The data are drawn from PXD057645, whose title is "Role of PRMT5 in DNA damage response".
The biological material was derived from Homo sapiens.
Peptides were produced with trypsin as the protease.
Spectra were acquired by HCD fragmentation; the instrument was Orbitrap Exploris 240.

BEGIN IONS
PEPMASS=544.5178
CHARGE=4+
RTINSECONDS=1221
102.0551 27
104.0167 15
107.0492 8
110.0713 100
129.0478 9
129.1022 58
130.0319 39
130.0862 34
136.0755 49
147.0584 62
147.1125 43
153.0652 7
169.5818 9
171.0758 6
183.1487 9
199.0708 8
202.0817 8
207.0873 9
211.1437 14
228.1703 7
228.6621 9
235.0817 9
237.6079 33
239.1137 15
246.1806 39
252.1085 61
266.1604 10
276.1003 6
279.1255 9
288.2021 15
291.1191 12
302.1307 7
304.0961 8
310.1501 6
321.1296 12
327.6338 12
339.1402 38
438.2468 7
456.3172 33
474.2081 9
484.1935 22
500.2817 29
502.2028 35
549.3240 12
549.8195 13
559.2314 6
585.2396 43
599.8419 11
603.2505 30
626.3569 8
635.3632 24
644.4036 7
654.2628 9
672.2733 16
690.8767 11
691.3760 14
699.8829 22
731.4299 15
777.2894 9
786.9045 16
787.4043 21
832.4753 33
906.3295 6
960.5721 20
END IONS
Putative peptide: HNSYTC(pam)EATHKTSTSPIVK [strong]
Elemental formula: C92H147N27O32S
Error: -0.2 ppm
Cleavages seen: 14 of 18
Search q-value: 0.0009
Precursor neutral mass: 2174.042 Da
Residues the ladder does not order: H1-N2, S13-S15, P16-I17
Assignments:
147.1125 → y1
246.1806 → y2
456.3172 → y4
228.6621 → y4^2
731.4299 → y7
832.4753 → y8
960.5721 → y9
549.3240 → y10^2
599.8419 → y11^2
635.3632 → y12^2
699.8829 → y13^2
786.9045 → y14^2
252.1085 → b2
339.1402 → b3
502.2028 → b4
603.2505 → b5
302.1307 → b5^2
777.2894 → b6
129.1022 → y1-H2O
130.0862 → y1-NH3
228.1703 → y2-H2O
626.3569 → y12-H2O^2
690.8767 → y13-H2O^2
235.0817 → b2-NH3
321.1296 → b3-H2O
484.1935 → b4-H2O
585.2396 → b5-H2O
474.2081 → a4
183.1487 → int. PI-CO
202.0817 → int. NS
211.1437 → int. PI
239.1137 → int. TH
266.1604 → int. HK
276.1003 → int. TC(pam)
304.0961 → int. C(pam)E
310.1501 → int. ATH
438.2468 → int. ATHK
102.0551 → imm. E
110.0713 → imm. H
136.0755 → imm. Y
691.3760 → y13-H2O^2 isotope
787.4043 → y14^2 isotope